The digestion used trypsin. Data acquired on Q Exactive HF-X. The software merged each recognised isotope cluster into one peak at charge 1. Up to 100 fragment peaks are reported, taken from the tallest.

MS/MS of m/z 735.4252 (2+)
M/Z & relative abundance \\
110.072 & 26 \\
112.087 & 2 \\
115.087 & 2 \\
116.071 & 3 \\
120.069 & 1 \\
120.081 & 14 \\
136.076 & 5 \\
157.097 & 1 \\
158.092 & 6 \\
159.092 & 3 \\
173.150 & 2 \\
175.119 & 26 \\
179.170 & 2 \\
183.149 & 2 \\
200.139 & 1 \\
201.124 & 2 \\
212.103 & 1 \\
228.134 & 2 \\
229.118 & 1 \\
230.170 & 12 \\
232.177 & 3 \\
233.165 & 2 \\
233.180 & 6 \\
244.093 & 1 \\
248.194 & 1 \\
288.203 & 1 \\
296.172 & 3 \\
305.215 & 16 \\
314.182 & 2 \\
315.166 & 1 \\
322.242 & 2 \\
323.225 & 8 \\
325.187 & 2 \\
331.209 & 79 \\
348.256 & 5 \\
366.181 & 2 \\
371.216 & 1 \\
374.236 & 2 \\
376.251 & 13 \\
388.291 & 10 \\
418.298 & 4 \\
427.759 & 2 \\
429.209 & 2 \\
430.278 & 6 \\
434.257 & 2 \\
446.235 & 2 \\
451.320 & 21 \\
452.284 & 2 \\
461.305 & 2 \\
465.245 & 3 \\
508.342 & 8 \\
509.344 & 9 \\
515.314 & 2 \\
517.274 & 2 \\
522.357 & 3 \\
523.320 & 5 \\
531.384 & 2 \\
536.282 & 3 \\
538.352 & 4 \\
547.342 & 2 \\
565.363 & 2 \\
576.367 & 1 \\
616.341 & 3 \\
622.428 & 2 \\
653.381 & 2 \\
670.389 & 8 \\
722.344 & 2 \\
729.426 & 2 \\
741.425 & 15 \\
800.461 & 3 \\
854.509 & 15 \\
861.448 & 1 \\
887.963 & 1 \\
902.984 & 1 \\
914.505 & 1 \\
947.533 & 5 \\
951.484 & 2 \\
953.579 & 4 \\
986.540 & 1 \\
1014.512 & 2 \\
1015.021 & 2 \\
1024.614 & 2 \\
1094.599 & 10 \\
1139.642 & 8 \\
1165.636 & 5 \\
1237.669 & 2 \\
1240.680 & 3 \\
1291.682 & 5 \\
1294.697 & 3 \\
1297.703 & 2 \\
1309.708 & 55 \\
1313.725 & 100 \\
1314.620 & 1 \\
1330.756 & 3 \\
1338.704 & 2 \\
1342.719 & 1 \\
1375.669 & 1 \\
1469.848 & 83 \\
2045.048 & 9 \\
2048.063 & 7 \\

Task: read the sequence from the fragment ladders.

With a charge of 2+, the precursor at m/z 735.4252 amounts to 1468.836 Da as a neutral molecule.

y ladder, read from the C-terminal end, beginning with water plus a proton (19.018):
y1 175.119: +156.101 = R
y? 331.209: +156.090 = a gap that could be R, or G + V
y? 446.235: +115.026 = a mass that would fit D
y? 517.274: +71.039 = A
y? 616.341: +99.067 = V
y? 729.426: +113.085 = L/I
y? 800.461: +71.035 = A
y? 947.533: +147.072 = F
y? 1094.599: +147.066 = F
The gap from the last y ion to the whole peptide (MH+) is 375.24, which corresponds to A with the terminal +304.21

Starting from a proton (1.007), the b series reads from the N-terminus:
b1 376.251: +375.244 = A with the terminal +304.21
b2 523.320: +147.069 = F
b3 670.389: +147.069 = F
b4 741.425: +71.036 = A
b5 854.509: +113.084 = L/I
b6 953.579: +99.070 = V
b7 1024.614: +71.035 = A
b8 1139.642: +115.028 = a mass that would fit D
Remainder from the last b ion to MH+ minus water: 312.19 = a mass that would fit R + R

From these steps alone: (tmtpro)-AFFALVA<gap 115.028><gap 156.090>R. Read L as L or I.

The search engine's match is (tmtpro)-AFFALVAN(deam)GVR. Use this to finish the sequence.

The gap of 115.028 is N(deam), calculated 115.027.
The gap of 156.090 is GV, calculated 156.090.
Its calculated mass is 1468.836 Da, and the precursor gives 1468.836.

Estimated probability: 0.99
Peak annotations:
112.087: imm. R-NH3
120.081: imm. F
158.092: y1-NH3
175.119: y1
244.093: int AN(deam)G
305.215: cleaved tag
314.182: y3-NH3
331.209: y3
348.256: a1
366.181: int FFA
376.251: b1
429.209: y4-NH3
446.235: y4
517.274: y5
523.320: b2
616.341: y6
670.389: b3
729.426: y7
741.425: b4
800.461: y8
854.509: b5
947.533: y9
953.579: b6
1024.614: b7
1094.599: y10
1139.642: b8
1469.848: precursor